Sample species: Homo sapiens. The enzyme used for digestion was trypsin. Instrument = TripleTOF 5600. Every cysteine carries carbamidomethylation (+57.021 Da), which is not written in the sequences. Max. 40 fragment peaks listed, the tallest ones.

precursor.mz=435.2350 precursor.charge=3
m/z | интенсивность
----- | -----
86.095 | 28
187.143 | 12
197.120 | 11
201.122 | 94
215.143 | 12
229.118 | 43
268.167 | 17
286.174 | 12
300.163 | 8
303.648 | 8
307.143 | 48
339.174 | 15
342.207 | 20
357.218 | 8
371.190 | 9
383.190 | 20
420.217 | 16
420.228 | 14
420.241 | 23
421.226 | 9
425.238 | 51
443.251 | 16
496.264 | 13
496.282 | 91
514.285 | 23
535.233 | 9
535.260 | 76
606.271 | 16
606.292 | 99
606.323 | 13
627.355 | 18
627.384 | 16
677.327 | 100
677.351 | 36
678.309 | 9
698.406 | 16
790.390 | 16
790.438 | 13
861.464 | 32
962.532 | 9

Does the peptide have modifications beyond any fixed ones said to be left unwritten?
Nope.

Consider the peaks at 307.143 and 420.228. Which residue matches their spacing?
Between the peaks lies a gap of 113.085, matching leucine or isoleucine (L/I), for which the residue mass is 113.084.

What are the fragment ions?
307.143 -> y(2), 420.228 -> y(3), 535.260 -> y(4), 606.292 -> y(5), 303.648 -> y(5)²⁺, 677.327 -> y(6), 339.174 -> y(6)²⁺, 861.464 -> y(8), 229.118 -> b(2), 342.207 -> b(3), 443.251 -> b(4), 514.285 -> b(5), 627.384 -> b(6), 698.406 -> b(7), 425.238 -> b(4)-H2O, 496.282 -> b(5)-H2O, 201.122 -> a(2), 268.167 -> internal LTA-H2O, 286.174 -> internal LTA, 371.190 -> internal IAAD, 86.095 -> imm L/I

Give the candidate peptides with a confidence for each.
DILTAIAADLCK (99%)

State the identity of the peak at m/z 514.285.
That's b(5) at m/z 514.285, in other words the first 5 residues (DILTA), charge 1+.

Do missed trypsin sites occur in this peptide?
Count: 0.

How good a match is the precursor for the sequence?
Expected m/z 435.2357; deviation -1.7 ppm.

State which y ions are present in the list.
y2, y3, y4, y5, y6 and y8.